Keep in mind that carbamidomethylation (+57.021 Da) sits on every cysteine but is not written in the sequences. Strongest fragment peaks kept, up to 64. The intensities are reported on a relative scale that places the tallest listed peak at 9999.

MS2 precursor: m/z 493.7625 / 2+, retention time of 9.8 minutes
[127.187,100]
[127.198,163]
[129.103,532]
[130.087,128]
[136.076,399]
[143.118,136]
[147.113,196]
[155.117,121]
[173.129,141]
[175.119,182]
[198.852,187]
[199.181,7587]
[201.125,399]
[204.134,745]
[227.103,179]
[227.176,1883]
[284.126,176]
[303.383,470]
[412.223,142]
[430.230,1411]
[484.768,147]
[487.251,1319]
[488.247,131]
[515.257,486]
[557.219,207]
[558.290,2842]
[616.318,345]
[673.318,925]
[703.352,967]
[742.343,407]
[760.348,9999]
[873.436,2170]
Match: IISDAGPEGK 0.99
Modifications: none
Precursor error: +2.5 ppm
Bonds covered: 8 of 9
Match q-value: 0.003
Neutral mass: 985.510 Da
Order not fixed by the main ion series: P7-E8
Peak assignments: 129.10 -> y1-H2O | 130.09 -> y1-NH3 | 147.11 -> y1 | 173.13 -> internal-IS-CO | 199.18 -> a2 | 201.13 -> internal-IS | 204.13 -> y2 | 227.10 -> internal-PE | 227.18 -> b2 | 284.13 -> internal-GPE | 412.22 -> y4-H2O | 430.23 -> y4 | 487.25 -> y5 | 558.29 -> y6 | 673.32 -> y7 | 742.34 -> y8-H2O | 760.35 -> y8 | 873.44 -> y9

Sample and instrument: Digestion enzyme: trypsin. Peptide fragmentation: HCD.